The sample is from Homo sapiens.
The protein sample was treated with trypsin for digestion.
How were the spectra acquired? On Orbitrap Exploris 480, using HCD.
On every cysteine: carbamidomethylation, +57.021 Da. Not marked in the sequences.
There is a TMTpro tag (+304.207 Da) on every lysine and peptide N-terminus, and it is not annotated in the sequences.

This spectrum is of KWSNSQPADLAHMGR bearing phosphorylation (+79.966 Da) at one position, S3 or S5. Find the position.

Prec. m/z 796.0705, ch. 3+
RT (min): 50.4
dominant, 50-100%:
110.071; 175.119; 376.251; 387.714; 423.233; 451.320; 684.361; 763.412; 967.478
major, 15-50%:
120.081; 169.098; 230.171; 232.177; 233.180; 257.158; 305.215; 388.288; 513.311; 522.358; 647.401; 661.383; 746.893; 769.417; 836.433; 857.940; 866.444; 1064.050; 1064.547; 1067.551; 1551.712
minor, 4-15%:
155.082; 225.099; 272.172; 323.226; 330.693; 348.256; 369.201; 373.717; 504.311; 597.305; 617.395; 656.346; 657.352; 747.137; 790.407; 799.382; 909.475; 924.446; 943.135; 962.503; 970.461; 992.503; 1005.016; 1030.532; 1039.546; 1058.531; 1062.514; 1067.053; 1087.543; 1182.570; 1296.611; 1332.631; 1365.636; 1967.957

There is a fit between y11 at 1182.570 and y12 at 1296.611 and S3, and none between y11 at 1182.570 and y12 at 1296.611 and S5. Site assignment: S3 (KWS[Phospho]NSQPADLAHMGR).

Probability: 0.98
Annotation:
- imm(H), 110.071
- y1, 175.119
- tag ion, 305.215
- b6-98^2+, 661.383
- y6, 684.361
- precursor-98^3+, 763.412
- y7, 799.382
- y9, 967.478
- y11, 1182.570
- y12, 1296.611
- y13-98, 1365.636
- y14-98, 1551.712